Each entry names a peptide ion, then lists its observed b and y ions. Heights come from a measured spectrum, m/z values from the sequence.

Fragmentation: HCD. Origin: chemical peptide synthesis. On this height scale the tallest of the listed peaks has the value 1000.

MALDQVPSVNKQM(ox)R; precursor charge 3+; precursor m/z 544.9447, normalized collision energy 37
175.119 <667> (y1)
203.085 <634> (b2)
316.169 <95> (b3)
439.729 <130> (y7^2+)
450.213 <48> (y3)
488.256 <916> (y8^2+)
537.790 <58> (y9^2+)
578.308 <73> (y4)
659.333 <102> (y11^2+)
692.351 <197> (y5)
791.419 <80> (y6)
878.451 <117> (y7)
975.504 <1000> (y8)

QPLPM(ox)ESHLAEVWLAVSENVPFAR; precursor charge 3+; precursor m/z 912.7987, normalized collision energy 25
175.119 <66> (y1)
490.277 <1000> (y4)
625.298 <246> (b11^2+)
674.832 <480> (b12^2+)
703.389 <299> (y6)
767.872 <331> (b13^2+)
824.414 <374> (b14^2+)
832.431 <269> (y7)
859.932 <736> (b15^2+)
909.466 <379> (b16^2+)
919.463 <772> (y8)
1018.532 <549> (y9)
1089.569 <677> (y10)
1124.059 <316> (b20^2+)
1199.597 <74> (y21^2+)
1202.653 <334> (y11)
1388.732 <198> (y12)

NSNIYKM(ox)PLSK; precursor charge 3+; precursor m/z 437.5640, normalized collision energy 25
147.113 <109> (y1)
202.082 <311> (b2)
222.644 <125> (y4^2+)
234.145 <285> (y2)
296.162 <81> (y5^2+)
316.125 <58> (b3)
347.229 <57> (y3)
360.210 <185> (y6^2+)
434.205 <12> (b7^2+)
441.741 <784> (y7^2+)
444.282 <898> (y4)
498.283 <444> (y8^2+)
555.305 <483> (y9^2+)
591.317 <253> (y5)
592.273 <12> (b5)
598.821 <1000> (y10^2+)
867.403 <6> (b7)
882.475 <172> (y7)
995.559 <13> (y8)

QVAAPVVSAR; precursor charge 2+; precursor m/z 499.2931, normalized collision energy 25
175.119 <11> (y1)
228.134 <158> (b2)
246.156 <7> (y2)
299.171 <77> (b3)
314.692 <426> (y6^2+)
333.188 <66> (y3)
350.211 <62> (y7^2+)
370.208 <55> (b4)
385.730 <4> (y8^2+)
432.257 <90> (y4)
435.264 <2> (y9^2+)
467.261 <1> (b5)
531.325 <35> (y5)
566.330 <2> (b6)
628.378 <1000> (y6)
665.398 <1> (b7)
699.415 <143> (y7)
752.430 <1> (b8)
770.452 <590> (y8)
869.520 <21> (y9)

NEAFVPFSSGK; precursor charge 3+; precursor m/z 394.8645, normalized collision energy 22
147.113 <92> (y1)
204.134 <30> (y2)
244.093 <367> (b2)
263.137 <27> (y5^2+)
311.663 <1000> (y6^2+)
315.130 <682> (b3)
361.198 <46> (y7^2+)
378.198 <137> (y4)
462.198 <429> (b4)
525.267 <211> (y5)
561.267 <68> (b5)
622.320 <540> (y6)